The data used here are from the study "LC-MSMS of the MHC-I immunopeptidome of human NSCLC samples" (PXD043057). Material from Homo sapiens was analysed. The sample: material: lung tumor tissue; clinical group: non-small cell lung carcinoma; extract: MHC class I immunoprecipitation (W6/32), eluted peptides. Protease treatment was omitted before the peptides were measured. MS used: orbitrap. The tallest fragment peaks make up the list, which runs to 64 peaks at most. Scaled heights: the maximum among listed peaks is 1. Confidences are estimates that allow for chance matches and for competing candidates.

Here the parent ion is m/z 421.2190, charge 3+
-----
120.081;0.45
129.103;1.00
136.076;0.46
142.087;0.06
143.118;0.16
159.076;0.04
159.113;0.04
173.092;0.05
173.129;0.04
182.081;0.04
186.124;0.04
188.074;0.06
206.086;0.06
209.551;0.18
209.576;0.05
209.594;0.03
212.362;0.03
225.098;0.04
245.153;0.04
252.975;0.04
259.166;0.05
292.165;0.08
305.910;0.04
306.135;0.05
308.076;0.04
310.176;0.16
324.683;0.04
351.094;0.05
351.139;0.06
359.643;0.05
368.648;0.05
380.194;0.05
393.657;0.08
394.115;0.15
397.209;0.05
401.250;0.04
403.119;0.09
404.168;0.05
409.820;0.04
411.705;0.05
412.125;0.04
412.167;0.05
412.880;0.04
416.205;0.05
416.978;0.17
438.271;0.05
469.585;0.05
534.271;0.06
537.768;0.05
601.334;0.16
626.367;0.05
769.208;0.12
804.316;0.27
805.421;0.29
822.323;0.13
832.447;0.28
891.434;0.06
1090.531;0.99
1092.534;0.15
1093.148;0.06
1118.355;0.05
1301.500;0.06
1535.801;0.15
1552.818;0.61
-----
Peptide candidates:
1) KEIDEIHSKY [0.90]
Calculated monoisotopic mass: 1260.6350 Da; Mass error: +0.1 ppm; Backbone bonds with an ion: 5 of 9; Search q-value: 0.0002; Source protein: E3 ubiquitin-protein ligase RAD18 (RAD18, Q9NS91); Observed mass: 1260.635 Da; Residues whose order the peaks leave open: K1-I3, D4-I6
Assignments:
-----
120.081;0.45 (unknown)
129.103;1.00 (unknown)
136.076;0.46 (immonium Y)
142.087;0.06 (unknown)
143.118;0.16 (unknown)
159.076;0.04 (unknown)
159.113;0.04 (unknown)
173.092;0.05 (unknown)
173.129;0.04 (unknown)
182.081;0.04 (y1)
186.124;0.04 (unknown)
188.074;0.06 (unknown)
206.086;0.06 (unknown)
209.551;0.18 (unknown)
209.576;0.05 (unknown)
209.594;0.03 (unknown)
212.362;0.03 (unknown)
225.098;0.04 (unknown)
245.153;0.04 (unknown)
252.975;0.04 (unknown)
259.166;0.05 (unknown)
292.165;0.08 (y2-H2O)
305.910;0.04 (unknown)
306.135;0.05 (unknown)
308.076;0.04 (unknown)
310.176;0.16 (y2)
324.683;0.04 (unknown)
351.094;0.05 (unknown)
351.139;0.06 (unknown)
359.643;0.05 (unknown)
368.648;0.05 (unknown)
380.194;0.05 (y6-NH3++)
393.657;0.08 (unknown)
394.115;0.15 (unknown)
397.209;0.05 (y3)
401.250;0.04 (unknown)
403.119;0.09 (unknown)
404.168;0.05 (unknown)
409.820;0.04 (unknown)
411.705;0.05 (unknown)
412.125;0.04 (unknown)
412.167;0.05 (unknown)
412.880;0.04 (unknown)
416.205;0.05 (unknown)
416.978;0.17 (unknown)
438.271;0.05 (unknown)
469.585;0.05 (unknown)
534.271;0.06 (y4)
537.768;0.05 (unknown)
601.334;0.16 (unknown)
626.367;0.05 (unknown)
769.208;0.12 (unknown)
804.316;0.27 (unknown)
805.421;0.29 (unknown)
822.323;0.13 (unknown)
832.447;0.28 (unknown)
891.434;0.06 (y7)
1090.531;0.99 (unknown)
1092.534;0.15 (unknown)
1093.148;0.06 (unknown)
1118.355;0.05 (unknown)
1301.500;0.06 (unknown)
1535.801;0.15 (unknown)
1552.818;0.61 (unknown)
-----